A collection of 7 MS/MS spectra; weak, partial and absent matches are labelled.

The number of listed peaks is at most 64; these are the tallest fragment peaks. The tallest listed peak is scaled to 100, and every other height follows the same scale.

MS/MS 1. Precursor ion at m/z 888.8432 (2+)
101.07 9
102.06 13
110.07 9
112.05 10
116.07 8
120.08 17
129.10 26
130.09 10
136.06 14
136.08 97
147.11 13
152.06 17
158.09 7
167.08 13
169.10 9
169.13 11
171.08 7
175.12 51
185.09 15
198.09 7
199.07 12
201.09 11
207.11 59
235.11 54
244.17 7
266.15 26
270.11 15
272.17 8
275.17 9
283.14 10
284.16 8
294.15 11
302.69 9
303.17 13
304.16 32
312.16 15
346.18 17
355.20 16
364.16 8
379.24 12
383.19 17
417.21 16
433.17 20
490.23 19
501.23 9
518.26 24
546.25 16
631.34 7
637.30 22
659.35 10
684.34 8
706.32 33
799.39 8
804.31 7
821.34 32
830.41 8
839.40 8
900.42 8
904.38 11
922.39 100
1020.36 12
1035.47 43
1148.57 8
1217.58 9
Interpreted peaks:
- y1, 175.12
- y2, 304.16
- y4, 490.23
- y5, 637.30
- b2, 235.11
- y1-NH3, 158.09
- y6-H3PO4, 706.32
- y7-H3PO4, 821.34
- y8-H3PO4, 922.39
- y9-H3PO4, 1035.47
- y10-H3PO4, 1148.57
- b5-H3PO4, 546.25
- b6-H3PO4, 659.35
- a2, 207.11
- int(AE), 201.09
- imm E, 102.06
- imm F, 120.08
- imm Y, 136.08
Top candidate: YAES[Phospho]LITDS[Phospho]FGEER (0.99)
Modified residues: phosphorylation on S4 and phosphorylation on S9
Explained intensity: 53%
Protein match: Protein phosphatase 2c (NCU03495, Q1K4P5)
Species: Neurospora crassa
Order not shown by the fragments: Y1-A2, E3-S9, G11-E12

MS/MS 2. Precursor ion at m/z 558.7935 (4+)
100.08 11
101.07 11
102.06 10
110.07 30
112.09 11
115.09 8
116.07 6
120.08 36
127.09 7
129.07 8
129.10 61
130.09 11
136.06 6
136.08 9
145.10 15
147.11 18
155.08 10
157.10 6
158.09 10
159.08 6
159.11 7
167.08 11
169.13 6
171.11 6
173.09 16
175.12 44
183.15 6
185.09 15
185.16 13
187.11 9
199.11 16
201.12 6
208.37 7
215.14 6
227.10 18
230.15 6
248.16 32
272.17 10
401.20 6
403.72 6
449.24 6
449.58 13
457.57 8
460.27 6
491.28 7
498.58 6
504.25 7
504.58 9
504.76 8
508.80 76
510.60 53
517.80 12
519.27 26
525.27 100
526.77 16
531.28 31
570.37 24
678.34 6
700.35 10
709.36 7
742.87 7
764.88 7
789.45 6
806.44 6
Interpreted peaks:
- y1, 147.11
- y2, 248.16
- y5, 570.37
- b2, 173.09
- b4, 401.20
- y1-H2O, 129.10
- y1-NH3, 130.09
- y2-H2O, 230.15
- y2-NH3 2+, 116.07
- b2-H2O, 155.08
- a2, 145.10
- imm E, 102.06
Top candidate: ATLDPEPS[Phospho]VSSVAKVTPPKTK (0.35); or ATLDPEPSVSSVAKVT[Phospho]PPKTK (0.25); or ATLDPEPSVS[Phospho]SVAKVTPPKTK (0.20); or ATLDPEPSVSS[Phospho]VAKVTPPKTK (0.10)
The doubt is over which residue is modified.
Protein match: Uncharacterized protein (NCU02601, V5IQU2)
Species: Neurospora crassa

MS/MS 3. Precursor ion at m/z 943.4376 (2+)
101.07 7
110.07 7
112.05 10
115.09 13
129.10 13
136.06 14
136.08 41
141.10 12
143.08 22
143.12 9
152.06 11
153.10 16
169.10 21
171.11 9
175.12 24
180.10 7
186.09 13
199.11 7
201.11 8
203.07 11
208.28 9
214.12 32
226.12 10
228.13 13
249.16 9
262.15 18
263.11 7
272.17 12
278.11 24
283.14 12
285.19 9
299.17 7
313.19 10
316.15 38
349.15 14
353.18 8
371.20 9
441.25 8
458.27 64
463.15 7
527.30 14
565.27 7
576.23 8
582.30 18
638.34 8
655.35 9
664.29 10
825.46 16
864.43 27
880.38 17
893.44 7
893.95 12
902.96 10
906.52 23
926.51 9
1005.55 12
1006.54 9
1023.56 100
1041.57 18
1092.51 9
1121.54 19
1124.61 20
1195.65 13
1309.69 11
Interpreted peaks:
- y1, 175.12
- y2, 262.15
- y4, 458.27
- y10, 1121.54
- b2, 203.07
- b3, 316.15
- b6, 664.29
- y5-H3PO4, 527.30
- y6-H3PO4, 655.35
- y8-H3PO4, 825.46
- y9-H3PO4, 926.51
- y10-H3PO4, 1023.56
- y11-H3PO4, 1124.61
- y12-H3PO4, 1195.65
- y13-H3PO4, 1309.69
- b5-NH3, 576.23
- int(GL-CO), 143.12
- int(GL), 171.11
- int(NA), 186.09
- int(TP), 199.11
- int(YN), 278.11
- int(GLQ), 299.17
- int(YNA), 349.15
- imm Q, 101.07
- imm Y, 136.08
Top candidate: SDIYNATPTGLQS[Phospho]PVSR (0.99)
Modified residues: phosphorylation on S13
Explained intensity: 52%
Protein match: Uncharacterized protein (NCU07695, V5IM21)
Species: Neurospora crassa
Order not shown by the fragments: S1-D2, Y4-A6, P8-S13, P14-V15

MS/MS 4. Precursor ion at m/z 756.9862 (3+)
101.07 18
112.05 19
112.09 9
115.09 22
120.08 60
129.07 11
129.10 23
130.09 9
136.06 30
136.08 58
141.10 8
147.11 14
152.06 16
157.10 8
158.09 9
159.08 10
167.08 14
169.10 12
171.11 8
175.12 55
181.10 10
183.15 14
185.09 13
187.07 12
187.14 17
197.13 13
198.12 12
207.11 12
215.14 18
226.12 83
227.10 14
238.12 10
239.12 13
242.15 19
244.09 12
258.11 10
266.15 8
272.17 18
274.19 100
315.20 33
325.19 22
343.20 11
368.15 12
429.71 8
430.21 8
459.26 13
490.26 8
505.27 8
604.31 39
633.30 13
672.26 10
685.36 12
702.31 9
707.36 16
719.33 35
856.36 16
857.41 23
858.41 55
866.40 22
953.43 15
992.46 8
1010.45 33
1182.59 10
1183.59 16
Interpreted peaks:
- y1, 175.12
- y2, 274.19
- y4, 490.26
- y5, 604.31
- y6, 719.33
- y7, 866.40
- y8, 953.43
- y9, 1010.45
- b2, 129.07
- b3, 242.15
- b4, 343.20
- y1-NH3, 158.09
- y6-NH3, 702.31
- b4-H2O, 325.19
- a2, 101.07
- a4, 315.20
- int(TG), 159.08
- int(IT-CO), 187.14
- int(IT-H2O), 197.13
- int(IT), 215.14
- int(NE), 244.09
- imm R-NH3, 112.09
- imm F, 120.08
- imm Y, 136.08
Top candidate: GAITGNETAS[Phospho]NYGSFDNTDVR (0.55); or GAITGNET[Phospho]ASNYGSFDNTDVR (0.30); or GAITGNETASNY[Phospho]GSFDNTDVR (0.10)
The doubt is over which residue is modified.
Protein match: Uncharacterized protein (NCU04227, Q1K6U6)
Species: Neurospora crassa

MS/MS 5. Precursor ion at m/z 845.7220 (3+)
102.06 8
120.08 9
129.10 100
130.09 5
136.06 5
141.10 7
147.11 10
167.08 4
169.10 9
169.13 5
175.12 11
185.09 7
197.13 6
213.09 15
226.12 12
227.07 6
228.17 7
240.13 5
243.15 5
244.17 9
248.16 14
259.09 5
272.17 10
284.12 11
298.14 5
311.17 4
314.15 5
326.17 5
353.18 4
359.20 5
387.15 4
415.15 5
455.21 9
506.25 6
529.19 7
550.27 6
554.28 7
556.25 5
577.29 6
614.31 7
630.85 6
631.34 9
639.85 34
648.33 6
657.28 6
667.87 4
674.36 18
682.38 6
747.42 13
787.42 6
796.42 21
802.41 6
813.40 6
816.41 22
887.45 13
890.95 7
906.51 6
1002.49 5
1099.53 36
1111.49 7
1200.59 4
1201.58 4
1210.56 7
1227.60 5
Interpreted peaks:
- y1, 147.11
- y2, 248.16
- y4, 506.25
- y5, 577.29
- y6, 648.33
- y8, 816.41
- y9, 887.45
- y10, 1002.49
- y11, 1099.53
- y11 2+, 550.27
- y12 2+, 614.31
- y17 2+, 890.95
- y1-H2O, 129.10
- y1-NH3, 130.09
- y3-H2O, 359.20
- b4-H3PO4, 415.15
- b5-H3PO4, 529.19
- b6-H3PO4, 657.28
- b10-H3PO4, 1111.49
- b10-H3PO4 2+, 556.25
- b11-H3PO4, 1210.56
- int(APA), 240.13
- int(PDA), 284.12
- int(APAA), 311.17
- int(PVE), 326.17
- int(PVEE), 455.21
- int(PVEEV), 554.28
- int(PVEEVK), 682.38
- imm E, 102.06
Top candidate: S[Phospho]DTENKPVEEVKPDAPAAAEETK (0.75); or SDT[Phospho]ENKPVEEVKPDAPAAAEETK (0.20)
The doubt is over which residue is modified.
Protein match: Ran-specific GTPase-activating protein 1 (NCU00443, U9W553)
Species: Neurospora crassa

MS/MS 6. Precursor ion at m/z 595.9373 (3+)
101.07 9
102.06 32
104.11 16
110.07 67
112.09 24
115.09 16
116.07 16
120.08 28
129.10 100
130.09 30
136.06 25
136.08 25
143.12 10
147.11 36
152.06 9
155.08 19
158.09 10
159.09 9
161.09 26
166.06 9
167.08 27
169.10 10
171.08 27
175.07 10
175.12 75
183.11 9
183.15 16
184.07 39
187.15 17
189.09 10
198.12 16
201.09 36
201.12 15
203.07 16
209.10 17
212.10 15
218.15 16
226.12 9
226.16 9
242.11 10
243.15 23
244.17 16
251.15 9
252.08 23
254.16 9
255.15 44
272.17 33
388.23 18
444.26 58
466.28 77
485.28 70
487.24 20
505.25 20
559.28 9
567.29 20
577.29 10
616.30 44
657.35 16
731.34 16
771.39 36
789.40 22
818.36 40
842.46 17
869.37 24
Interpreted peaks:
- y1, 175.12
- y2, 272.17
- y4, 444.26
- y5, 559.28
- y6, 616.30
- y7, 731.34
- y8, 818.36
- b8, 869.37
- y1-NH3, 158.09
- y2-H2O, 254.16
- y2-NH3, 255.15
- b4-H3PO4, 487.24
- b6-H3PO4, 657.35
- b8-H3PO4, 771.39
- imm R-NH3, 112.09
- imm F, 120.08
Top candidate: RFS[Phospho]NLGGGVSDGDATPR (0.99)
Modified residues: phosphorylation on S3
Explained intensity: 31%
Protein match: Phospholipase D1 (NCU03955, Q7RZB3)
Species: Neurospora crassa
Order not shown by the fragments: R1-G8, A14-T15

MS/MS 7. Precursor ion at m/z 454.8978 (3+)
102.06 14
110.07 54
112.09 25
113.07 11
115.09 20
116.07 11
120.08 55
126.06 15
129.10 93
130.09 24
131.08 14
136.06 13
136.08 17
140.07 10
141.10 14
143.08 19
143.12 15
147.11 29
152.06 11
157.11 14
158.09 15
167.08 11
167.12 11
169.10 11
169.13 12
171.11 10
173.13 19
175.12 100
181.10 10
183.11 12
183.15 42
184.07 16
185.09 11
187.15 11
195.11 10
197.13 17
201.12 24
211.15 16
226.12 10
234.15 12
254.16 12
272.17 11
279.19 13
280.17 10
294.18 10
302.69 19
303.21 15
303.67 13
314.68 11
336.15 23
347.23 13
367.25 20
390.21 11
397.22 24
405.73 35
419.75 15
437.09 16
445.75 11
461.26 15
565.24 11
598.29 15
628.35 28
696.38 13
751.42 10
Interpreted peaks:
- y1, 175.12
- y2, 303.21
- y5, 628.35
- y5 2+, 314.68
- y7 2+, 419.75
- y1-H2O, 157.11
- y1-NH3, 158.09
- y8-H3PO4 2+, 461.26
- a1, 102.06
- imm H, 110.07
- imm R-NH3, 112.09
Top candidate: ETLT[Phospho]PISHTKR (0.95)
Modified residues: phosphorylation on T4
Explained intensity: 25%
Protein match: XRCC4 coiled-coil domain-containing protein (NCU01581, Q1K4W5)
Species: Neurospora crassa
Order not shown by the fragments: E1-T4, P5-I6, S7-T9

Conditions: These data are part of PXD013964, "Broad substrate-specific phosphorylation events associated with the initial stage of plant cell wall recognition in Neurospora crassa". The sample was sourced from Neurospora crassa. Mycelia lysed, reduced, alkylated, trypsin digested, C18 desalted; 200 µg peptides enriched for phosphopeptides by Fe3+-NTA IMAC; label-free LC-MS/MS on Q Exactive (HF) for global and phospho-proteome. Proteins were cut into peptides with trypsin.